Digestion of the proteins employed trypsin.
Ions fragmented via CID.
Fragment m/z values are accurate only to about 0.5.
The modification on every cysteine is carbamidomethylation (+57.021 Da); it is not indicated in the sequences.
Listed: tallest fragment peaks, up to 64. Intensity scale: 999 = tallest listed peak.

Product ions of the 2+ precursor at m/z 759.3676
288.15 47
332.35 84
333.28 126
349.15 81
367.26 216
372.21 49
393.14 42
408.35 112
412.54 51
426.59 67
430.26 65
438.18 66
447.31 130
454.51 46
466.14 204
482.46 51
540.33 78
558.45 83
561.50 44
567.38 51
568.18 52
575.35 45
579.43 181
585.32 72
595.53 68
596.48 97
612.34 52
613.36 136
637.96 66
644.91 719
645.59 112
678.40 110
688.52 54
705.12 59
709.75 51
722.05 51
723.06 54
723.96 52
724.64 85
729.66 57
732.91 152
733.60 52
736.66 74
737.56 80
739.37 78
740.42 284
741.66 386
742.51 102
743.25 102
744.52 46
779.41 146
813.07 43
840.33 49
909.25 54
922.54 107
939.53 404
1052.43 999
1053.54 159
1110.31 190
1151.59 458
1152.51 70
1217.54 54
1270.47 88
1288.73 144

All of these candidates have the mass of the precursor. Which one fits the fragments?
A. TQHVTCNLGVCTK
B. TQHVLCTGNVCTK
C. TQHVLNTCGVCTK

TQHVLCTGNVCTK, listed as B.

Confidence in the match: 0.99
Peaks accounted for: y9 = 1052.43; y11++ = 644.91; y10 = 1151.59; y8 = 939.53; b3 = 367.26; b4 = 466.14; b5 = 579.43; y9 13C = 1053.54; y7 = 779.41; y11 = 1288.73; y3 = 408.35; y6 = 678.40; y8-NH3 = 922.54; b11 = 1270.47; b3-H2O = 349.15; b6 = 739.37; y10 13C = 1152.51; a4 = 438.18; b7 = 840.33; b5-H2O = 561.50